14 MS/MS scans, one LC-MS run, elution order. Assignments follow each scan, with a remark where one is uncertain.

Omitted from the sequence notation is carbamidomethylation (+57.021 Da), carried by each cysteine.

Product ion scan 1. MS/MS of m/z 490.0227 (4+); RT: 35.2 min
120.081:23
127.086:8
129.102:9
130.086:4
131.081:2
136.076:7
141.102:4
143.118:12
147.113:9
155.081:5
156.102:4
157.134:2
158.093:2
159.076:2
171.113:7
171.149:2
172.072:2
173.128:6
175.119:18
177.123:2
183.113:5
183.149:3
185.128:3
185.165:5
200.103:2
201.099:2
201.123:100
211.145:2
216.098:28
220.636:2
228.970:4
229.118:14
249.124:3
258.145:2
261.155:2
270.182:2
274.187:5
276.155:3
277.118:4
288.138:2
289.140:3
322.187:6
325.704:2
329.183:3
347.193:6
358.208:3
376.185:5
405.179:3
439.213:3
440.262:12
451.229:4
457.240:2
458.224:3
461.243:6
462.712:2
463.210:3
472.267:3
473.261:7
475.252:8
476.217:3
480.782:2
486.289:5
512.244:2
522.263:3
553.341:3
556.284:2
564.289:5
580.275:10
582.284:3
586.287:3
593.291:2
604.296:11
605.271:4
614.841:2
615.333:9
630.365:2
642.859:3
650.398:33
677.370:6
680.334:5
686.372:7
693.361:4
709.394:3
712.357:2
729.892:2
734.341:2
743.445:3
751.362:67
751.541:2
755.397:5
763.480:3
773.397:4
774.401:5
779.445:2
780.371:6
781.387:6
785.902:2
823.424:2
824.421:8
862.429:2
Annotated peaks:
- 129.102: y1-H2O
- 130.086: y1-NH3
- 131.081: y3^2
- 136.076: imm. Y
- 143.118: a2
- 147.113: y1
- 171.113: b2
- 261.155: y3
- 270.182: b3
- 358.208: y4
- 630.365: y7
- 642.859: y13^2
- 677.370: y14-H2O^2
- 686.372: y14^2
- 729.892: y15^2
- 743.445: y8
Best candidate: GLVVQSSGYALHLSGKPGGK at M+2
P(correct): 80%

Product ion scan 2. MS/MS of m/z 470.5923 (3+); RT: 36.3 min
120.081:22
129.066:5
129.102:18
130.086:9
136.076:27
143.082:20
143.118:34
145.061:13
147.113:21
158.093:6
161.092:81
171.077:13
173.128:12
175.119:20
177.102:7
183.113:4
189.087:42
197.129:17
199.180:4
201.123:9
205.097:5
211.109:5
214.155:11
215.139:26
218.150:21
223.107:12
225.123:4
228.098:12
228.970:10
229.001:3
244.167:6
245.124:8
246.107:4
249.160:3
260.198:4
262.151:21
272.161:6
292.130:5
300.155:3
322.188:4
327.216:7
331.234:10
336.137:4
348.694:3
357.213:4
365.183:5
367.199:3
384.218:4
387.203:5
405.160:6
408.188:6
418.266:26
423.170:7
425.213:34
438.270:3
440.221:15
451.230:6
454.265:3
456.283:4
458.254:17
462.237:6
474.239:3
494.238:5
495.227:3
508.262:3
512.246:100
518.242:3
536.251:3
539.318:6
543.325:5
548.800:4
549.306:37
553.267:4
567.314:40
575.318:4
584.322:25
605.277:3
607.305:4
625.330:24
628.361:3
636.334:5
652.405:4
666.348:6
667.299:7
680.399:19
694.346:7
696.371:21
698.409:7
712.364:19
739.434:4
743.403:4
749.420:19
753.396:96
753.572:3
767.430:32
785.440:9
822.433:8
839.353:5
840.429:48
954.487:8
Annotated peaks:
- 136.076: imm. Y
- 158.093: y1-NH3
- 175.119: y1
- 215.139: a2
- 225.123: b2-H2O
- 245.124: y2-NH3
- 262.151: y2
- 384.218: b7-H2O^2
- 408.188: y3-NH3
- 425.213: y3
- 438.270: b4-H2O
- 456.283: b4
- 494.238: y4-H2O
- 512.246: y4
- 548.800: y9^2
- 567.314: b5-H2O
- 575.318: y10-H2O^2
- 584.322: y10^2
- 625.330: y5
- 680.399: b6-H2O
- 694.346: y6-H2O
- 698.409: b6
- 712.364: y6
- 767.430: b7-H2O
- 785.440: b7
- 954.487: y8
Best candidate: EIAK(me)ELSLSYSR
P(correct): 90%
Backbone bonds with an ion: 9 of 11
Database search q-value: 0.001

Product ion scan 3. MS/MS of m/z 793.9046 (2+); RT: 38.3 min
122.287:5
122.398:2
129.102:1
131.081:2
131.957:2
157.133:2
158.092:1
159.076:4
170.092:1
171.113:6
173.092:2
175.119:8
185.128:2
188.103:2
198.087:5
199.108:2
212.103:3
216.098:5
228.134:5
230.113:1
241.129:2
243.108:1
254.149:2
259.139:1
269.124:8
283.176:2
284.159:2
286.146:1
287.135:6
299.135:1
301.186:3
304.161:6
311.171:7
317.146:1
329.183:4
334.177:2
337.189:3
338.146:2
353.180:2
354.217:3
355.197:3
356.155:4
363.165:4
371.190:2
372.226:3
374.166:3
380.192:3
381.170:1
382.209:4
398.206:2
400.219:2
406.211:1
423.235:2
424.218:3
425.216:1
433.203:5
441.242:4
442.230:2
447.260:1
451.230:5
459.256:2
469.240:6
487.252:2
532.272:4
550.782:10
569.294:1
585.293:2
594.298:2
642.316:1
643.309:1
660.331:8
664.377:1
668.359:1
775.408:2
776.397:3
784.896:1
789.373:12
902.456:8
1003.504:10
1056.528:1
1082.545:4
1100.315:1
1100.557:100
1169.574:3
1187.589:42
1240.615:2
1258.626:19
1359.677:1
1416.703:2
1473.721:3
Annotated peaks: nothing assigned
Best candidate: no reliable match

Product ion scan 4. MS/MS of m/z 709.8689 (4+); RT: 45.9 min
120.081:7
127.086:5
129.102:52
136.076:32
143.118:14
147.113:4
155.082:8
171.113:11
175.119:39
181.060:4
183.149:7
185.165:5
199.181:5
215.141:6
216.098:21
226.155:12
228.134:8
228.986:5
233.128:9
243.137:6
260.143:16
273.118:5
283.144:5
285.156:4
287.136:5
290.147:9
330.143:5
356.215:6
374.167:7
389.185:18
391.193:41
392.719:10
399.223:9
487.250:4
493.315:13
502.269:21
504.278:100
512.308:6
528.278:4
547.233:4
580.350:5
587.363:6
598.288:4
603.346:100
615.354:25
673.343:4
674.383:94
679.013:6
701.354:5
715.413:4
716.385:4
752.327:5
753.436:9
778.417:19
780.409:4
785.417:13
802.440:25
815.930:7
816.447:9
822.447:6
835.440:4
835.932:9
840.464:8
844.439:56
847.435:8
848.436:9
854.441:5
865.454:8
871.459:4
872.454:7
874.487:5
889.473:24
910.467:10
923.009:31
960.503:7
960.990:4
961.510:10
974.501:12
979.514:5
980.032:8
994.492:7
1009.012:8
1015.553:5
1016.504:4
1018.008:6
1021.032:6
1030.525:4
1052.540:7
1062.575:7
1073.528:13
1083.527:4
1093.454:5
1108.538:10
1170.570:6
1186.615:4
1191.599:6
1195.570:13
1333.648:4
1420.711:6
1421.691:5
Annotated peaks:
- 136.076: imm. Y
- 175.119: y1
- 243.137: y4-NH3^2
- 260.143: b2
- 273.118: y2-NH3
- 290.147: y2
- 356.215: internal EII
- 389.185: b3
- 493.315: internal PKPIG
- 502.269: b4
- 528.278: internal PIGPY
- 587.363: a5
- 598.288: b10^2
- 615.354: b5
- 679.013: b18^3
- 778.417: b6
- 815.930: b14^2
- 835.440: b15-H2O^2
- 835.932: b15-NH3^2
- 844.439: b15^2
- 847.435: b7-H2O
- 848.436: b7-H2O 13C
- 865.454: b7
- 871.459: y8-NH3
- 872.454: y8-NH3 13C
- 974.501: b17^2
- 994.492: b8
- 1009.012: b18-H2O^2
- 1018.008: b18^2
- 1073.528: b19-H2O^2
- 1108.538: b9
- 1195.570: b10
- 1420.711: b12
Best candidate: MKEIIYSENSPKPIGPYSQ(deam)AVLVDR at M+1
P(correct): 75%
Alternatives: MKEIIYSENSPKPIGPYSQAVLVDR at M+2 (prob. 15%)

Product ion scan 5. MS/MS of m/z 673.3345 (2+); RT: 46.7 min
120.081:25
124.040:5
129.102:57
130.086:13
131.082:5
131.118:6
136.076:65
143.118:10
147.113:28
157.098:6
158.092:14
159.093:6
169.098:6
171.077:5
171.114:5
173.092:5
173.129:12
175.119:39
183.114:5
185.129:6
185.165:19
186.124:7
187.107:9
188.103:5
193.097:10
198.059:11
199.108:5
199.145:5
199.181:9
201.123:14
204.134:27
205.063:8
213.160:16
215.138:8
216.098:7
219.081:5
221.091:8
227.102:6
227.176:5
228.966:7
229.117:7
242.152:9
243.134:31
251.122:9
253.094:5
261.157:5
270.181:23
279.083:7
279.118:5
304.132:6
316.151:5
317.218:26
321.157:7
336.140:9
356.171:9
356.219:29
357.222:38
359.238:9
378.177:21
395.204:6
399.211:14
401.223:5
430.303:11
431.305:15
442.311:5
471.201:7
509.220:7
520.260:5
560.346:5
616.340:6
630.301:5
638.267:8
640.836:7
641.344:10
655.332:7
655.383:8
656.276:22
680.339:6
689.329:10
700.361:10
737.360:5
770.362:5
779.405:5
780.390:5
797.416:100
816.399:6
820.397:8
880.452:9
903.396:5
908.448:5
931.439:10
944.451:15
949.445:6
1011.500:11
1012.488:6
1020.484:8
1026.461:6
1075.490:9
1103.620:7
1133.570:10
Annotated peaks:
- 129.102: a2
- 157.098: b2
- 158.092: y1-NH3
- 175.119: y1
- 270.181: b3
- 359.238: y3
- 399.211: y7^2
- 401.223: b4
- 640.836: precursor-CH4SO^2
- 700.361: y6
- 779.405: y7-H2O
- 780.390: y7-NH3
- 797.416: y7
- 880.452: y8-CH4SO
- 944.451: y8
- 1075.490: y9
Best candidate: GVIMM(ox)PPEDALR at M+1
P(correct): 99%
Backbone bonds with an ion: 7 of 11
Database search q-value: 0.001

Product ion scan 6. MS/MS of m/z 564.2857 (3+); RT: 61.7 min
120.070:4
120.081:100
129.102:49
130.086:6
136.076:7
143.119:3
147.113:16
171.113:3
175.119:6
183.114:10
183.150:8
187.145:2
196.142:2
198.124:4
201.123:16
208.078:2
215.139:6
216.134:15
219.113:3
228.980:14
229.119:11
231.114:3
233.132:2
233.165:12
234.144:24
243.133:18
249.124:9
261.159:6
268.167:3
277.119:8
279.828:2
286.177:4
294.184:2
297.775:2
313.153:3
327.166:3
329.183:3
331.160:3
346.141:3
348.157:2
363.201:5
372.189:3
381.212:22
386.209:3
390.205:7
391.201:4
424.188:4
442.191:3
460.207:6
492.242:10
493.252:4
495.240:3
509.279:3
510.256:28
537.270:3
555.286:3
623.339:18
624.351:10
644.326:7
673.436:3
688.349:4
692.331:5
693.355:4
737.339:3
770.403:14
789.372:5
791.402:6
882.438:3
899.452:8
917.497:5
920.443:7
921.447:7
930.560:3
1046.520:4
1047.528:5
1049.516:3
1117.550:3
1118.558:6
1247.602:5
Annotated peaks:
- 120.081: imm. F
- 129.102: y1-H2O
- 130.086: y1-NH3
- 147.113: y1
- 201.123: a2
- 215.139: internal IE-CO
- 216.134: y2-H2O
- 219.113: internal AF
- 229.119: b2
- 233.165: internal FI-CO
- 234.144: y2
- 243.133: internal IE
- 249.124: internal FE-CO
- 261.159: internal FI
- 277.119: internal FE
- 313.153: internal DSK-H2O
- 329.183: internal KEA
- 331.160: internal DSK
- 348.157: internal EAF
- 363.201: y3-H2O
- 372.189: internal EFI-H2O
- 381.212: y3
- 390.205: internal EFI
- 424.188: internal FEF
- 460.207: internal DSKE
- 492.242: y4-H2O
- 510.256: y4
- 537.270: internal FEFI
- 623.339: y5
- 644.326: b6
- 770.403: y6
- 791.402: b7
- 899.452: y7
- 920.443: b8
- 921.447: b8 13C
- 1046.520: y8
- 1047.528: y8 13C
- 1117.550: y9
- 1118.558: y9 13C
Best candidate: LDSKEAFEFIEFSK at M+1
P(correct): 99%
Backbone bonds with an ion: 10 of 13
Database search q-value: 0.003

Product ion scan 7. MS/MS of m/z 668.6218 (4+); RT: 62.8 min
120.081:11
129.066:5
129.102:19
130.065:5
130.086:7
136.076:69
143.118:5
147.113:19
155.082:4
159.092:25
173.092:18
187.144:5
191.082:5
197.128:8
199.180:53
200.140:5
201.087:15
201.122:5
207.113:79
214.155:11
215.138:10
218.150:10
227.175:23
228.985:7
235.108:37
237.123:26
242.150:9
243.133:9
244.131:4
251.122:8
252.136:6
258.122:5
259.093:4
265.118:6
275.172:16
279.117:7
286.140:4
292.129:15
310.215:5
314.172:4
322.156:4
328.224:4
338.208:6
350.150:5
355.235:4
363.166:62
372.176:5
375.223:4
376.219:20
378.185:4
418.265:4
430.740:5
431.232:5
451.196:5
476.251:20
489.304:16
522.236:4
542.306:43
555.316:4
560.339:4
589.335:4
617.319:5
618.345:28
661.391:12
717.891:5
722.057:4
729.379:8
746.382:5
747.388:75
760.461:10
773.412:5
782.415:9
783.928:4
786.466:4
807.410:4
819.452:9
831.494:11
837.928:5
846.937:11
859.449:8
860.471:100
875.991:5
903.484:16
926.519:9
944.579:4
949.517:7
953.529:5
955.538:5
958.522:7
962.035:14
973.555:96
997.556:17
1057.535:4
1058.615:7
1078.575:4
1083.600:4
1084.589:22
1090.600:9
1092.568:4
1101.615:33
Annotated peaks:
- 129.102: y1-H2O
- 130.086: y1-NH3
- 136.076: imm. Y
- 147.113: y1
- 159.092: imm. W
- 199.180: a2
- 200.140: y2-H2O
- 201.122: y2-NH3
- 218.150: y2
- 227.175: b2
- 244.131: internal AAT
- 310.215: b3-H2O
- 314.172: internal LAE
- 328.224: b3
- 418.265: y4
- 451.196: internal TYW
- 489.304: y5
- 522.236: internal TYWA
- 560.339: y6
- 589.335: y12-H2O^2
- 661.391: y7
- 729.379: b13-H2O^2
- 760.461: y8
- 783.928: y15^2
- 819.452: b7
- 831.494: y9
- 875.991: y17^2
- 926.519: y18^2
- 944.579: y10
- 953.529: y19-NH3^2
- 962.035: y19^2
- 997.556: y20^2
- 1058.615: y11
- 1090.600: y21^2
Best candidate: LLTYWAATLAEKNHNLAVTAASLAK at M+1
P(correct): 99%
Backbone bonds with an ion: 18 of 24
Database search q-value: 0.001

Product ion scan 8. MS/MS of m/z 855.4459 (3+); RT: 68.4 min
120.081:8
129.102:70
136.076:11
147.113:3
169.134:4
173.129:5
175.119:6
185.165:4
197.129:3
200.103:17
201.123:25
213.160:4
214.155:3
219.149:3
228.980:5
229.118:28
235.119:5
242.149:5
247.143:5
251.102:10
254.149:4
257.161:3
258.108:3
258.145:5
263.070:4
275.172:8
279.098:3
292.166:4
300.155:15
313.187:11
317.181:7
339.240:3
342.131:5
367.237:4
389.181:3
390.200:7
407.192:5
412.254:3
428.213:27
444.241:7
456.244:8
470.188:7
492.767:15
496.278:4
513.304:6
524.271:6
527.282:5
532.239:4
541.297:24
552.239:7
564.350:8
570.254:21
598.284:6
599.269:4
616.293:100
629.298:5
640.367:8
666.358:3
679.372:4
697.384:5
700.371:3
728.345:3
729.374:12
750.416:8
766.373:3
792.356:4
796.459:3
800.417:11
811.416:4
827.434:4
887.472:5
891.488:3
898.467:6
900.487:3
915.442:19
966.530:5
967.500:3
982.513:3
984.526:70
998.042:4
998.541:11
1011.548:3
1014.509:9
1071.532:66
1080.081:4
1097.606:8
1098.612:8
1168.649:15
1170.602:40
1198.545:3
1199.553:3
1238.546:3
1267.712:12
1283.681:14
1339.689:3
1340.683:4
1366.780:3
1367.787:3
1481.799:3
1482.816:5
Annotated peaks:
- 136.076: imm. Y
- 175.119: y1
- 251.102: a2
- 254.149: internal PVG
- 279.098: b2
- 300.155: internal ADL
- 367.237: internal PVGL
- 389.181: b3-H2O
- 407.192: b3
- 444.241: y7^2
- 492.767: y8^2
- 564.350: y4
- 570.254: b4
- 679.372: y5
- 750.416: y6
- 766.373: b6
- 887.472: y7
- 898.467: b16-NH3^2
- 967.500: y8-NH3
- 984.526: y8
- 1097.606: y9
- 1098.612: y9 13C
- 1168.649: y10
Best candidate: DYKYPVGLMDVIAIPHADLYLR at M+2
P(correct): 90%
Backbone bonds with an ion: 12 of 21
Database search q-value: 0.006

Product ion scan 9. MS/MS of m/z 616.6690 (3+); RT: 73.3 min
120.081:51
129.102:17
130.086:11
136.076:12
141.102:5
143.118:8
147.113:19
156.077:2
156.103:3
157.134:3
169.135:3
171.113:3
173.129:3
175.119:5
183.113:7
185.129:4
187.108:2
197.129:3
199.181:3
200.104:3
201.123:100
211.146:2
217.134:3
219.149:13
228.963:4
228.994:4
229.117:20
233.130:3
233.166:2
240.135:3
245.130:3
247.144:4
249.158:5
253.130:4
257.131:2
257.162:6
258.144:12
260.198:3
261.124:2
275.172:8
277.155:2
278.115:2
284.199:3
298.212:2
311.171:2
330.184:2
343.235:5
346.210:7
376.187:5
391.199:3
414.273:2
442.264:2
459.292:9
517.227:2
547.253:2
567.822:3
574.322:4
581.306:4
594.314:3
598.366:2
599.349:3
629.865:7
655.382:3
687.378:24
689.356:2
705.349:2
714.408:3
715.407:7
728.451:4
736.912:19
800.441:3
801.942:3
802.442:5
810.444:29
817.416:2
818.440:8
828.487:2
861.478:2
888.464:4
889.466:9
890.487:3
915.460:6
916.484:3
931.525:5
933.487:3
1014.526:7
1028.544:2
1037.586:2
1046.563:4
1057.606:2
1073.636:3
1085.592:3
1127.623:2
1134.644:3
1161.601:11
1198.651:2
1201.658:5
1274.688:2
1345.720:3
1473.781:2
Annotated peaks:
- 120.081: imm. F
- 129.102: y1-H2O
- 130.086: y1-NH3
- 147.113: y1
- 157.134: internal LA-CO
- 185.129: internal LA
- 200.104: internal AQ
- 201.123: a2
- 219.149: internal FV-CO
- 229.117: b2
- 245.130: internal IM
- 247.144: internal FV
- 257.162: y2-H2O
- 258.144: y2-NH3
- 275.172: y2
- 346.210: y3
- 376.187: b3
- 442.264: y4-NH3
- 459.292: y4
- 574.322: y5
- 581.306: b10^2
- 629.865: y11^2
- 687.378: y12^2
- 736.912: y13^2
- 800.441: y7-H2O
- 801.942: y14-NH3^2
- 802.442: y14-NH3^2 13C
- 810.444: y14^2
- 818.440: y7
- 931.525: y8
- 1073.636: y9
- 1161.601: b10
- 1274.688: b11
Best candidate: DLFVDNAK(me)IMIDLAQK
P(correct): 90%
Backbone bonds with an ion: 13 of 15
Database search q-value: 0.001

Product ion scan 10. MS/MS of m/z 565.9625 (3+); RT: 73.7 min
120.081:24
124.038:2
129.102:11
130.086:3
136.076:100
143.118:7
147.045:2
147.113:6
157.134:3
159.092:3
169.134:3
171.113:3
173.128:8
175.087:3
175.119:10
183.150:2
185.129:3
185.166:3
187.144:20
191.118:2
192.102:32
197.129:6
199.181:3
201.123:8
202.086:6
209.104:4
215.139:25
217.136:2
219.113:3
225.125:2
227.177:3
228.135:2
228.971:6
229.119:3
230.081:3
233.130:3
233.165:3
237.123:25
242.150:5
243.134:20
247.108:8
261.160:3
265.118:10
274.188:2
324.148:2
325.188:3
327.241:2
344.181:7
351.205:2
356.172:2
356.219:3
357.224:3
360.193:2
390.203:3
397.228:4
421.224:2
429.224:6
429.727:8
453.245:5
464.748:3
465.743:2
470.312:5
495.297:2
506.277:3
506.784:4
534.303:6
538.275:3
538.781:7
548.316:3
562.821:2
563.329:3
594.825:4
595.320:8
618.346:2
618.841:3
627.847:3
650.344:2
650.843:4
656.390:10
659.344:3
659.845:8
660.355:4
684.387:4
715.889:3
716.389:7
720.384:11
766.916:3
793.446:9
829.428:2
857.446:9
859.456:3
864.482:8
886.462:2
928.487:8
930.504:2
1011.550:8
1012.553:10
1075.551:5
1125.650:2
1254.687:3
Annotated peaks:
- 120.081: imm. F
- 136.076: imm. Y
- 159.092: imm. W
- 175.119: y1
- 237.123: a2
- 247.108: b2-H2O
- 265.118: b2
- 274.188: y2
- 344.181: internal TLE
- 356.172: internal FAH
- 356.219: internal LEI
- 357.224: y3-CH4SO
- 360.193: b3-H2O
- 390.203: internal EIF
- 397.228: y6-CH4SO^2
- 421.224: y3
- 429.224: y6^2
- 429.727: y6^2 13C
- 464.748: y7^2
- 470.312: y4-CH4SO
- 506.277: y8-CH4SO^2
- 506.784: y8-CH4SO^2 13C
- 534.303: y4
- 538.275: y8^2
- 538.781: y8^2 13C
- 562.821: y9-CH4SO^2
- 594.825: y9^2
- 650.344: y10-H2O^2
- 650.843: y10-H2O^2 13C
- 656.390: y5-CH4SO
- 659.344: y10^2
- 659.845: y10^2 13C
- 715.889: y11^2
- 716.389: y11^2 13C
- 720.384: y5
- 793.446: y6-CH4SO
- 857.446: y6
- 864.482: y7-CH4SO
- 928.487: y7
- 1011.550: y8-CH4SO
- 1012.553: y8-CH4SO 13C
- 1075.551: y8
Best candidate: YTLEIFAHWLM(ox)VR at M+1
P(correct): 99%
Backbone bonds with an ion: 11 of 12
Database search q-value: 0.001

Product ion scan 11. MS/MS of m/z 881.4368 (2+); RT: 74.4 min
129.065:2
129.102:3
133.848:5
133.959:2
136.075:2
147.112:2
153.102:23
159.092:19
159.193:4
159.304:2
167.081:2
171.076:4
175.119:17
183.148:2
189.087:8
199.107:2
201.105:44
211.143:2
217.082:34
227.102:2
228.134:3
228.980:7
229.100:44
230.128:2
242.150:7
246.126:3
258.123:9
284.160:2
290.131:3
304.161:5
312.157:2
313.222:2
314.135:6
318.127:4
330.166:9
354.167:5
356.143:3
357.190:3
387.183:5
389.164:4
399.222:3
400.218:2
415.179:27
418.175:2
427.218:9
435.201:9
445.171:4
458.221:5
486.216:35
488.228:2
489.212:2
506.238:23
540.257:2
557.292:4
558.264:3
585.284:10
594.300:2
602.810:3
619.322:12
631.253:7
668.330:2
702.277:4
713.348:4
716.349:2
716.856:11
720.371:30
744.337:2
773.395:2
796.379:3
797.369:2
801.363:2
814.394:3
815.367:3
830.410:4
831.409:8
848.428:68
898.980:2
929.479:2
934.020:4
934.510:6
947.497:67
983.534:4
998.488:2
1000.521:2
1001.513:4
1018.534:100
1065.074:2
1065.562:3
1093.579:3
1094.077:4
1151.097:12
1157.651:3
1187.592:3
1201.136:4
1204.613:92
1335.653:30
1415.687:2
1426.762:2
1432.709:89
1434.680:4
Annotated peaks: nothing assigned
Best candidate: not identified

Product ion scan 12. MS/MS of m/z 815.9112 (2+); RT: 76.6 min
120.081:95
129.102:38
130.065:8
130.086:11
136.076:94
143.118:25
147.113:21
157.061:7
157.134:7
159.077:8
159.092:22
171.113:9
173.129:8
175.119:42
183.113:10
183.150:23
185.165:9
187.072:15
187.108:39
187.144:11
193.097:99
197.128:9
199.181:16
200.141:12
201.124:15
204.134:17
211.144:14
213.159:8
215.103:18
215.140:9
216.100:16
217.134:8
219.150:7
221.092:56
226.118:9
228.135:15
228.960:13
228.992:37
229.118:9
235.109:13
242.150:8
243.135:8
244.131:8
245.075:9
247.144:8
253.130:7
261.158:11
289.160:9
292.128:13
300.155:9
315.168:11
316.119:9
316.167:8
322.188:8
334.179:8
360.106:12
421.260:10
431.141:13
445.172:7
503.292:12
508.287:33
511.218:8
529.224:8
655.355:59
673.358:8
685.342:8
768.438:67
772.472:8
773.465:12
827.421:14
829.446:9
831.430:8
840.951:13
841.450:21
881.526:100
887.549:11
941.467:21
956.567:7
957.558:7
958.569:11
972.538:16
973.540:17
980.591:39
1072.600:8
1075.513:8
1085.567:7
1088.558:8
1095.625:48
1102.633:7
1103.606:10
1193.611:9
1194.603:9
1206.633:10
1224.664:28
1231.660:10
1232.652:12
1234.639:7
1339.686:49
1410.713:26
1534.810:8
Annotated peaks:
- 120.081: imm. F
- 136.076: imm. Y
- 159.077: internal AD-CO
- 175.119: y1
- 185.165: internal VL-CO
- 187.072: internal AD
- 187.108: internal SV
- 193.097: a2
- 213.159: internal VL
- 215.103: internal DV
- 219.150: internal VF-CO
- 221.092: b2
- 235.109: internal YA
- 245.075: internal DE
- 247.144: internal VF
- 261.158: internal LF
- 292.128: b3
- 316.167: internal FSV-H2O
- 322.188: y2
- 334.179: internal FSV
- 360.106: internal DED
- 421.260: y3
- 431.141: internal ADED
- 508.287: y4
- 655.355: y5
- 768.438: y6
- 881.526: y7
- 980.591: y8
- 1095.625: y9
- 1224.664: y10
- 1339.686: y11
- 1410.713: y12
Best candidate: GYADEDVLLFSVFR
P(correct): 99%
Backbone bonds with an ion: 12 of 13
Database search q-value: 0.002

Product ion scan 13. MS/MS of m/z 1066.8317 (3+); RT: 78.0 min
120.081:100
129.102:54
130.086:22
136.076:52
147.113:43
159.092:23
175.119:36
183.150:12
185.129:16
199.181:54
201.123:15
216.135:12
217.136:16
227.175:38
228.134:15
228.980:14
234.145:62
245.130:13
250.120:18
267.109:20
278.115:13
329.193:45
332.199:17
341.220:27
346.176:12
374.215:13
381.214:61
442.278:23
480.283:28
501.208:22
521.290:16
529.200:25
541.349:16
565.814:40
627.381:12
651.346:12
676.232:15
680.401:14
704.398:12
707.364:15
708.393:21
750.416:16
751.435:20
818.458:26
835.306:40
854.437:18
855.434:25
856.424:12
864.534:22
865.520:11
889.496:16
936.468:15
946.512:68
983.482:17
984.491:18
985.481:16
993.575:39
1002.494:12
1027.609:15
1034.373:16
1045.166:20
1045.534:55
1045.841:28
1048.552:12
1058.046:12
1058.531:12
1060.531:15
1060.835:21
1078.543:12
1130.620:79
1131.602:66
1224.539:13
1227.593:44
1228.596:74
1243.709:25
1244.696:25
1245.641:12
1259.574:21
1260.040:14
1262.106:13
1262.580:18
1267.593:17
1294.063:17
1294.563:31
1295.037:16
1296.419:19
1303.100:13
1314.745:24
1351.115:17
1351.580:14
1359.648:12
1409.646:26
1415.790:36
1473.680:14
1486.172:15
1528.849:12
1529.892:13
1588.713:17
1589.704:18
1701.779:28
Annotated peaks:
- 120.081: imm. F
- 129.102: y1-H2O
- 130.086: y1-NH3
- 147.113: y1
- 216.135: y2-H2O
- 234.145: y2
- 381.214: y3
- 480.283: y4
- 501.208: a4
- 529.200: b4
- 565.814: y10^2
- 680.401: y6
- 751.435: y7
- 993.575: y9
- 1060.835: precursor-NH3^3
- 1130.620: y10
- 1243.709: y11
- 1294.063: b23-H2O^2
- 1294.563: b23-NH3^2
- 1473.680: b26-H2O^2
Best candidate: FDEHMENDFDTSNALTSIHEIASIVFSK at M+1
P(correct): 80%

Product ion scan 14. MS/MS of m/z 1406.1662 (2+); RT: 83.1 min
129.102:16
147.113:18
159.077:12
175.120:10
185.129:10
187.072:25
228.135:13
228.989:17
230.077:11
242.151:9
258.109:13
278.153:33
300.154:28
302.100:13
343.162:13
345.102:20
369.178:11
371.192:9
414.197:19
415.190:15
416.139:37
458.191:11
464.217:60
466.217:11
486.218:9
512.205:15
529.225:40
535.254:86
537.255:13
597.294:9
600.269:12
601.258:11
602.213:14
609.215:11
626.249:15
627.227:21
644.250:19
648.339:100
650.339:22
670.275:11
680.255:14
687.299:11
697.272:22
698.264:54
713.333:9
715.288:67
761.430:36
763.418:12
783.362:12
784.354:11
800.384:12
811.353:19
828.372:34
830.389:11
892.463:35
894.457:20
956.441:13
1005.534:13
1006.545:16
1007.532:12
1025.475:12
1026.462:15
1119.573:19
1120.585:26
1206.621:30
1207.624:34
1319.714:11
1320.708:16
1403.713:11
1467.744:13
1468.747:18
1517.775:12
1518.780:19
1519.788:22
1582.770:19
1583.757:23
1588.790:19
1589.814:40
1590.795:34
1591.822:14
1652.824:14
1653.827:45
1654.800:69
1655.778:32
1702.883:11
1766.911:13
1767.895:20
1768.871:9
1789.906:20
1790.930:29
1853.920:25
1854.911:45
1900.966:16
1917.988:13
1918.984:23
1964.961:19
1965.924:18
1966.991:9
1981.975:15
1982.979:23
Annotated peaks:
- 129.102: y1-H2O
- 147.113: y1
- 159.077: a2
- 185.129: internal AL
- 187.072: b2
- 228.135: internal LN
- 230.077: internal ND
- 242.151: internal IQ
- 258.109: internal AGE
- 278.153: y2
- 300.154: b3
- 302.100: internal DDA
- 343.162: internal LND
- 345.102: internal NDD
- 371.192: internal IAGE
- 414.197: b4
- 416.139: internal NDDA
- 458.191: internal LNDD
- 464.217: y4
- 512.205: b5-NH3
- 529.225: b5
- 535.254: y5
- 626.249: b6-H2O
- 627.227: b6-NH3
- 644.250: b6
- 648.339: y6
- 687.299: a7
- 697.272: b7-H2O
- 698.264: b7-NH3
- 715.288: b7
- 761.430: y7
- 783.362: y14-NH3^2
- 800.384: a8
- 811.353: b8-NH3
- 828.372: b8
- 892.463: y8
- 956.441: b9
- 1005.534: y9
- 1006.545: y9 13C
- 1120.585: y10
- 1207.624: y11
- 1320.708: y12
- 1467.744: y13
- 1468.747: y13 13C
- 1582.770: y14
- 1702.883: y16-CH4SO
- 1789.906: y17-CH4SO
- 1853.920: y17
- 1854.911: y17 13C
- 1964.961: y18-NH3
- 1981.975: y18
- 1982.979: y18 13C
Best candidate: DALNDDAIQSIADM(ox)LSN(deam)LMIIAGEMK at M+2
P(correct): 85%
Backbone bonds with an ion: 21 of 25

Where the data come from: Conditions of this sample: organism: Metallosphaera javensis and Candidatus Micrarchaeota ARM-1; material: whole cells; treatment: co-culture with symbiont ARM-1. Proteolysis was carried out with trypsin. Fragmentation was carried out by HCD, with Orbitrap Exploris 480 as the instrument.